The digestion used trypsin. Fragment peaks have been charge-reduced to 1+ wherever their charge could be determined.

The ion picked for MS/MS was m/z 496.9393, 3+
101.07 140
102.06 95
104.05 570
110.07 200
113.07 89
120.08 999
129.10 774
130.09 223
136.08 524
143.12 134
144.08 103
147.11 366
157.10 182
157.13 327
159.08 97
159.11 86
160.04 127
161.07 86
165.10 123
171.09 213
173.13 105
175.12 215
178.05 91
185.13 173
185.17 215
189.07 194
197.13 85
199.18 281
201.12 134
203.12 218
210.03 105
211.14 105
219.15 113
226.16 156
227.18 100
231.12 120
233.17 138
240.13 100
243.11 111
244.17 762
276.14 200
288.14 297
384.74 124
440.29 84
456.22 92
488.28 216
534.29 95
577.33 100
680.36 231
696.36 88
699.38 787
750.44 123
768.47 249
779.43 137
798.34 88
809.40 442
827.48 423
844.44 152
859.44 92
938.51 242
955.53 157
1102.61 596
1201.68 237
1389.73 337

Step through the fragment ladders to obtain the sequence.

Taking the precursor at m/z 496.9393 with its charge of 3+, we get a neutral mass of 1487.796 Da.

y series | from C-terminus | start H2O + H+ (19.018):
y1 147.11: +128.09 = K
y2 244.17: +97.06 = P
y4 488.28: +244.11 = a gap that may be F + P, or L/I + M (this step gives no order)
y6 699.38: +211.10 = a gap that may be N + P (this step gives no order)
y7 827.48: +128.10 = K
y8 955.53: +128.05 = Q
y9 1102.61: +147.08 = F
y10 1201.68: +99.07 = V
y12 1389.73: +188.05 = a gap that may be G + M (this step gives no order)
MH+ - last y ion: 99.07 = V

Here is the b series, read from the N-terminus and starting from a proton (1.007):
b 157.10: +156.09 = a gap that may be R, or G + V (this step gives no order)
b 288.14: +131.04 = M

Between the cleavages of b 157.10 and y 1389.73, by the precursor mass: 57.02 = G

Sequence with mass gaps: VGMVFQK<211.10><244.11>PK.

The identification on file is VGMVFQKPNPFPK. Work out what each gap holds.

PN accounts for the 211.10 gap (calc. 211.096).
PF accounts for the 244.11 gap (calc. 244.121).
Calculated mass 1487.796 Da; observed 1487.796 Da.

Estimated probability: 0.99
What each peak is:
mz,ion
101.07,Q immonium
104.05,M immonium
120.08,F immonium
129.10,a2
130.09,y1-17
147.11,y1
157.10,b2
161.07,int. GM-28
189.07,int. GM
203.12,int. MV-28
226.16,y2-18
231.12,int. MV
244.17,y2
276.14,int. FQ
288.14,b3
456.22,int. PNPF
488.28,y4
699.38,y6
827.48,y7
938.51,y8-17
955.53,y8
1102.61,y9
1201.68,y10
1389.73,y12